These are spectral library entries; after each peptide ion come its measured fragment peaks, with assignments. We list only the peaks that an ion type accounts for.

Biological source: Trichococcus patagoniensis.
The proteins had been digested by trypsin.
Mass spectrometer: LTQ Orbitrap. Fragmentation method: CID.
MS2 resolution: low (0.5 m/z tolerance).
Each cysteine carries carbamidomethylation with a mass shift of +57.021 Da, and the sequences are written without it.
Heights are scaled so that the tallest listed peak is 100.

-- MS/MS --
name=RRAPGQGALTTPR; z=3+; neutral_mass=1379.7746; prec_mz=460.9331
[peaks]
715.36 : 39 [y7]
649.32 : 34 [b6-NH3]
613.05 : 46 [y12 2+]
587.16 : 55 [y5]
474.17 : 82 [y4]
454.26 : 100 [b9 2+]
451.13 : 46 [y9 2+]
397.88 : 39 [b8 2+]
373.41 : 39 [y3]
175.12 : 85 [y1]
Est. probability: 0.99

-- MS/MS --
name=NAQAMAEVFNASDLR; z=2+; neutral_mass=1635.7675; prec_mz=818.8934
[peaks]
1323.60 : 43 [y12]
1252.56 : 50 [y11]
1234.51 : 40 [b12]
1217.42 : 19 [b12-NH3]
1216.55 : 7 [b12-H2O]
1129.54 : 17 [b11-H2O]
1121.43 : 92 [y10]
1050.44 : 74 [y9]
962.16 : 100 [b9]
944.25 : 8 [b9-H2O]
921.40 : 73 [y8]
903.58 : 7 [y8-H2O]
822.20 : 13 [y7]
804.38 : 24 [y7-H2O]
726.36 : 41 [y13 2+]
717.35 : 15 [b7 M+1]
716.20 : 45 [b7]
675.29 : 64 [y6]
586.99 : 30 [b6]
561.31 : 31 [y5]
516.34 : 16 [b5]
498.99 : 12 [b5-NH3]
490.33 : 50 [y4]
403.27 : 35 [y3]
402.60 : 9 [y7-H2O 2+]
385.02 : 27 [b4]
313.82 : 7 [b3]
288.18 : 34 [y2]
Est. probability: 0.99

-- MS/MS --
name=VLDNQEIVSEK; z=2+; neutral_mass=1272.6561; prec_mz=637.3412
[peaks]
1061.20 : 100 [y9]
911.16 : 9 [b8]
812.24 : 39 [b7]
698.99 : 24 [b6]
681.98 : 8 [b6-NH3]
628.17 : 87 [parent-H2O 2+]
587.81 : 31 [y10 2+]
574.89 : 9 [y5]
461.92 : 28 [y4]
363.18 : 43 [y3]
Est. probability: 0.95

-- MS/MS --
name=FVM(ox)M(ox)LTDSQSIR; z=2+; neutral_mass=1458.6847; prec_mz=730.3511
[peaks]
1285.40 : 9 [b11]
1213.27 : 16 [y10]
1172.30 : 5 [b10]
1085.13 : 12 [b9]
1066.51 : 25 [y9]
1048.45 : 4 [y9-H2O]
957.10 : 6 [b8]
919.31 : 15 [y8]
870.18 : 13 [b7]
806.44 : 38 [y7]
755.11 : 10 [b6]
737.04 : 5 [b6-H2O]
721.14 : 37 [parent-H2O 2+]
705.31 : 15 [y6]
656.77 : 10 [y11 2+]
653.94 : 31 [b5]
626.07 : 7 [a5]
607.26 : 100 [y10 2+]
598.28 : 19 [y10-H2O 2+]
590.35 : 33 [y5]
540.97 : 5 [b4]
394.13 : 7 [b3]
375.31 : 9 [y3]
Est. probability: 0.99

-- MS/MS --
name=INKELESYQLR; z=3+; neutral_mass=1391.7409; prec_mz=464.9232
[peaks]
666.27 : 30 [y5]
640.24 : 100 [y10 2+]
631.41 : 36 [y10-H2O 2+]
583.43 : 37 [y9 2+]
579.33 : 12 [y4]
574.29 : 8 [y9-H2O 2+]
454.90 : 6 [y7 2+]
416.26 : 31 [y3]
333.63 : 13 [y5 2+]
288.20 : 12 [y2]
Est. probability: 0.99

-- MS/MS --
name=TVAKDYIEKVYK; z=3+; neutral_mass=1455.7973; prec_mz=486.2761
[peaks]
678.13 : 13 [b6 or y11 2+]
666.28 : 17 [y5]
628.68 : 100 [y10 2+]
619.76 : 15 [y10-H2O 2+]
593.36 : 8 [y9 2+]
515.20 : 20 [b5]
471.68 : 55 [y7 2+]
201.00 : 5 [b2]
173.06 : 20 [a2]
Est. probability: 0.99